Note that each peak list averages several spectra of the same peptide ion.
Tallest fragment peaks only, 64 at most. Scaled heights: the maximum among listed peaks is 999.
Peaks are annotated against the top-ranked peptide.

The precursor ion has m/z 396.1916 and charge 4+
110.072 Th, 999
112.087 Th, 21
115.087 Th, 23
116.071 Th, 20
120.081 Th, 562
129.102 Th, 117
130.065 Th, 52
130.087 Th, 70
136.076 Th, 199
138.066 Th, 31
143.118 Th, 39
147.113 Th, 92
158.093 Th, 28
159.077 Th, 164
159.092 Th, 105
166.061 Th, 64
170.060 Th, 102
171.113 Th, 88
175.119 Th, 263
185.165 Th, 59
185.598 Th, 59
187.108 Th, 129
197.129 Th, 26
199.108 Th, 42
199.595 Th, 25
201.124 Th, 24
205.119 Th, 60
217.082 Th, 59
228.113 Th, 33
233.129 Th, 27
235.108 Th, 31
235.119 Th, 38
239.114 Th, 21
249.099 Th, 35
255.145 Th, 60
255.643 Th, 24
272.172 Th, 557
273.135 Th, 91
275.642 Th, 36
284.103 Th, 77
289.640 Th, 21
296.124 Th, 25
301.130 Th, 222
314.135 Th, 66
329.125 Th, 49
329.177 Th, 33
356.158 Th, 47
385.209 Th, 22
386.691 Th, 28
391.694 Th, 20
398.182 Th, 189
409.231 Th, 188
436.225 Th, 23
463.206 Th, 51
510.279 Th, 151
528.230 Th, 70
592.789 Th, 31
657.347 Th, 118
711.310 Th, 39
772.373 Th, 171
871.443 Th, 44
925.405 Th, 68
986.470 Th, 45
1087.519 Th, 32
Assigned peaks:
- 175.119: y1
- 272.172: y2
- 409.231: y3
- 205.119: y3^2
- 510.279: y4
- 255.643: y4^2
- 657.347: y5
- 329.177: y5^2
- 772.373: y6
- 386.691: y6^2
- 871.443: y7
- 436.225: y7^2
- 986.470: y8
- 1087.519: y9
- 592.789: y10^2
- 398.182: b3
- 199.595: b3^2
- 711.310: b6
- 356.158: b6^2
- 925.405: b8
- 463.206: b8^2
- 158.093: y1-NH3
- 255.145: y2-NH3
- 239.114: b4-H2O^2
- 289.640: b5-H2O^2
- 233.129: a2
- 391.694: prec-H2O^4
- 171.113: int PT-CO
- 199.108: int PT
- 217.082: int TD
- 235.119: int HP
- 273.135: int YH-CO
- 296.124: int PTD-H2O
- 301.130: int YH
- 314.135: int PTD
- 528.230: int PTDVD
- 110.072: immonium H
- 112.087: immonium R-NH3
- 120.081: immonium F
- 136.076: immonium Y
Likeliest peptide: PYHPTDVDFTHPR
Probability: 99%
Modifications: none; Theoretical neutral mass: 1580.7372 Da; Matched intensity: 77%; Backbone bonds with an ion: 10 of 12; Source protein: Soluble pyridine nucleotide transhydrogenase (sthA, P27306); Location: 150-162; Taxon: Escherichia coli

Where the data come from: The sample was sourced from Escherichia coli. Fragmentation | HCD.